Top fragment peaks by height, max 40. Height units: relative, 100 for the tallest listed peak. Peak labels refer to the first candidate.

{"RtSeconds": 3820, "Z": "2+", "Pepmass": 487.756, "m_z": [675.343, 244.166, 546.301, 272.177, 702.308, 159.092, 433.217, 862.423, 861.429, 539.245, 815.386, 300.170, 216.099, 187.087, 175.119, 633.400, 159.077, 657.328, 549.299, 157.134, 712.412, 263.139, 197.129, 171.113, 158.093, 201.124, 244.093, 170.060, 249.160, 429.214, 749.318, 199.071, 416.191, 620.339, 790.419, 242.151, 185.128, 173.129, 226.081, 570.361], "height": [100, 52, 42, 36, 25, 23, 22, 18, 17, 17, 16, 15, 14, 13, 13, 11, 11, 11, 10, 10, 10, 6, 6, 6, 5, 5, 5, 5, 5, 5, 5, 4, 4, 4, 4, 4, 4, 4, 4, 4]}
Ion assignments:
175.119,y1
433.217,y4
546.301,y5
675.343,y6
861.429,y7
300.170,b2
429.214,b3
158.093,y1-NH3
416.191,y4-NH3
657.328,y6-H2O
272.177,a2
159.092,imm(W)
Candidates: {"LWEINSGR": 0.99}
Modified residues: none; Chemical formula: C43H67N13O13; Calculated mass: 973.4981 Da; Intensity explained: 51%; Backbone bonds with an ion: 5 of 7; Protein match: Guanine nucleotide binding protein beta subunit-like protein (THAPSDRAFT_26063, B8BQ72); Position in protein: 93-100; Neutral mass: 973.497 Da

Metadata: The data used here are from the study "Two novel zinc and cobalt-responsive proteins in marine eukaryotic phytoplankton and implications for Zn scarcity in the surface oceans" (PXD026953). Experimental condition: organism: Thalassiosira pseudonana; strain: CCMP1335; material: whole cells; treatment: cobalt added (no zinc); time: log phase; medium: EDTA-buffered trace metal seawater medium. Digestion protease: trypsin. Instrument for these spectra: Q Exactive.